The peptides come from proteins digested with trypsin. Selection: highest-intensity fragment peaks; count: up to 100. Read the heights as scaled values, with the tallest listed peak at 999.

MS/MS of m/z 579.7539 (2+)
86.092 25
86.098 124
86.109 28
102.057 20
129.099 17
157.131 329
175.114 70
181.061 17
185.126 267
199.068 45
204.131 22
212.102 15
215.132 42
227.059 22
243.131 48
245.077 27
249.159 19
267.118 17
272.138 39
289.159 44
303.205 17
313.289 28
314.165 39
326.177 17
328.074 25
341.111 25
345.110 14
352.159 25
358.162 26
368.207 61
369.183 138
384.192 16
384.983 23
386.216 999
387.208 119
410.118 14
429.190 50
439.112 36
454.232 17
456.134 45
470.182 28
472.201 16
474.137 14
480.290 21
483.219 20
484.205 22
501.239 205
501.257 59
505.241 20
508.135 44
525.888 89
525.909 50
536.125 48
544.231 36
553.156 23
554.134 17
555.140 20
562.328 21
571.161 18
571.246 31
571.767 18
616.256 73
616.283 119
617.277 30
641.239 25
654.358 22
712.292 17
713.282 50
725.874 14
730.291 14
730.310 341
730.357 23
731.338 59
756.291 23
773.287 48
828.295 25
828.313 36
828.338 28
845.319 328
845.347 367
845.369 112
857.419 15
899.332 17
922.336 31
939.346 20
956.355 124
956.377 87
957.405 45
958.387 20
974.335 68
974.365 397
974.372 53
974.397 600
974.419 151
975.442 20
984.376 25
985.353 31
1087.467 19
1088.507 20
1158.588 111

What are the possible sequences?
ALEDNDDPNR
Posterior probability: 99%
Competing matches: -

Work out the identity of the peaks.
y2	289.16
y3	386.22
y4	501.24
y5	616.26
y6	730.31
y7	845.35
y8	974.37
y9	1087.47
y9++	544.23
b2	185.13
b3	314.17
b4	429.19
b7	773.29
b9	984.38
y2-NH3	272.14
y3-NH3	369.18
y4-H2O	483.22
y4-NH3	484.21
y6-H2O	712.29
y6-NH3	713.28
y7-NH3	828.31
y8-H2O	956.38
b6-NH3	641.24
a2	157.13
precursor-NH3++	571.25
PN internal	212.10
LE internal	243.13
LEDN internal	472.20
Imm-L/I	86.10

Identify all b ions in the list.
b2, b3, b4, b7 and b9.

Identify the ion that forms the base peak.
Identity of m/z 386.216: y3 - the last 3 residues (PNR), charge 1+.

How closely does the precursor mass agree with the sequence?
A theoretical m/z of 579.7547 puts the error at -1.4 ppm.

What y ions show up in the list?
y2, y3, y4, y5, y6, y7, y8 and y9.